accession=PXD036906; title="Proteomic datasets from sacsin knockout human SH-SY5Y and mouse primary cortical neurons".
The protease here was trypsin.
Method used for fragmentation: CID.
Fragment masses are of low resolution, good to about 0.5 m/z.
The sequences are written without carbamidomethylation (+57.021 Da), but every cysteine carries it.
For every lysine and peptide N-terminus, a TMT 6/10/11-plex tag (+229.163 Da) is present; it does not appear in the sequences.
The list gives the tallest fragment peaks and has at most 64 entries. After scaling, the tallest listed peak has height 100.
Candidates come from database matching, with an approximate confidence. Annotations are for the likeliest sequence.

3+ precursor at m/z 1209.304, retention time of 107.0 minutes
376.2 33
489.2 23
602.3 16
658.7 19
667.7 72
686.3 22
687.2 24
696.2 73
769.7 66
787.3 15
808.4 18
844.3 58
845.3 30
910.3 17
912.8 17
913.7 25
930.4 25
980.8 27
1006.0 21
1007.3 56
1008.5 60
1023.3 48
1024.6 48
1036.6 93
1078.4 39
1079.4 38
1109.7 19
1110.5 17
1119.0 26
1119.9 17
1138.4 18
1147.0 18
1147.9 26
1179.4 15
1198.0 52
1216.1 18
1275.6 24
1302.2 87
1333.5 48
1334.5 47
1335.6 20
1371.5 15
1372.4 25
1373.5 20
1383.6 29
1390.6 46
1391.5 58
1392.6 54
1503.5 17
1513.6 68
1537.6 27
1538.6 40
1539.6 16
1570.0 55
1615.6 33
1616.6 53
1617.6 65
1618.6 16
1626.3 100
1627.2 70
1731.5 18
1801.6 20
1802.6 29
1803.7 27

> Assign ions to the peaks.
m/z 376.2: y1+
m/z 489.2: y2+
m/z 602.3: y3+
m/z 787.3: y5+
m/z 844.3: y6+
m/z 1007.3: y7+
m/z 1078.4: y8+
m/z 1179.4: y9+
m/z 1333.5: y11+
m/z 1390.6: y12+
m/z 1537.6: y13+
m/z 912.8: y16++
m/z 1006.0: y18++
m/z 1302.2: y23++
m/z 910.3: b6+
m/z 1023.3: b7+
m/z 1371.5: b10+
m/z 686.3: b10++
m/z 1615.6: b12+
m/z 808.4: b12++
m/z 1801.6: b14+
m/z 980.8: b16++
m/z 1147.0: b19++
m/z 1391.5: b24++
m/z 1503.5: b27-H2O++
m/z 1616.6: b29-H2O++
m/z 1119.0: y20-H2O++ or b18++
m/z 1138.4: b19-H2O++ or b19-NH3++
m/z 845.3: y6+ isotope
m/z 1334.5: y11+ isotope

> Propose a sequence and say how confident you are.
INNPELLGQYMIDAGTEFGPGTAYGNALIK
Est. probability: 0.99
Next best: -

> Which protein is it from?
Endophilin-B1 (Sh3glb1, Q9JK48), residues 91 to 120.

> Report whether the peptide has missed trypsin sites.
No missed cleavages.

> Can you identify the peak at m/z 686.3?
The peak at m/z 686.3 is assigned to b10++, which represents the first 10 residues (INNPELLGQY), charge 2+.